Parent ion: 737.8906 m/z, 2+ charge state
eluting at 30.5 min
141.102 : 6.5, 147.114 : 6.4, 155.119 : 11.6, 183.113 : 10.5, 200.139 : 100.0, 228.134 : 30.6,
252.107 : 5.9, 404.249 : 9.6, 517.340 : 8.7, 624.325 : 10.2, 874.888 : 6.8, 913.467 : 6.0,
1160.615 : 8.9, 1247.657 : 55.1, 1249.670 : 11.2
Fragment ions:
y_1: 147.11
a_2: 200.14
b_2: 228.13
y_3: 404.25
y_4: 517.34
y_11^2: 624.33
y_10: 1160.62
y_11: 1247.66
What it could be:
1. NISSDEALQLKEK (very likely)
Formula: C62H107N17O24 | Calculated monoisotopic mass: 1473.7675 Da | Precursor mass error: -0.6 ppm | Explained intensity: 80% | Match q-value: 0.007

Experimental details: The proteins were cleaved with trypsin. What were the spectra measured on? Q Exactive HF.